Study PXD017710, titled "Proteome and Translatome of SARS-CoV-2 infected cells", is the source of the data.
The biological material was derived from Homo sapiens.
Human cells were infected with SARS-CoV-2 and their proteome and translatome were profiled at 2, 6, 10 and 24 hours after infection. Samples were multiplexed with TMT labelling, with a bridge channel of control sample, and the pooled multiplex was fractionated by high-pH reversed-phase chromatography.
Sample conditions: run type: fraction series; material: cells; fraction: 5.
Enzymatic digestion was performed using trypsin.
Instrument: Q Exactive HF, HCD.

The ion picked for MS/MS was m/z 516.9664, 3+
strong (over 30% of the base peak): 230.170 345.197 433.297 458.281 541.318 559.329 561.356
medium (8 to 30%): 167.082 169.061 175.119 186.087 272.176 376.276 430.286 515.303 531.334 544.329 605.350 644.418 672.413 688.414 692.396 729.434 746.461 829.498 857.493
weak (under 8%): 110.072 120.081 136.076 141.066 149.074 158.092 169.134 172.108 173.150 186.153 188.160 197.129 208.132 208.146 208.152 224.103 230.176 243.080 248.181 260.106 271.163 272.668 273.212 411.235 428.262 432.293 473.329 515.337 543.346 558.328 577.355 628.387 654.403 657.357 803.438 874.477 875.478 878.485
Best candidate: [+229.1629]-DLTIGQMQGK[+229.1629] - very strong, 99%
Mods: a TMT 6/10/11-plex tag on the N-terminus and a TMT 6/10/11-plex tag on K10; Monoisotopic mass: 1547.8747 Da; Mass error: +1.7 ppm; Explained intensity: 72%; Cleavages seen: 9 of 9; Residues the ladder does not order: none
Assignments:
* 158.09 = int GQ-CO
* 186.09 = int GQ
* 230.17 = intact tag
* 260.11 = int QM
* 272.67 = y3-NH3^2+
* 345.20 = b1
* 376.28 = y1
* 430.29 = a2
* 433.30 = y2
* 458.28 = b2
* 531.33 = a3
* 541.32 = b3-H2O
* 543.35 = y3-H2O
* 544.33 = y3-NH3
* 559.33 = b3
* 561.36 = y3
* 644.42 = a4
* 654.40 = b4-H2O
* 672.41 = b4
* 692.40 = y4
* 729.43 = b5
* 829.50 = a6
* 857.49 = b6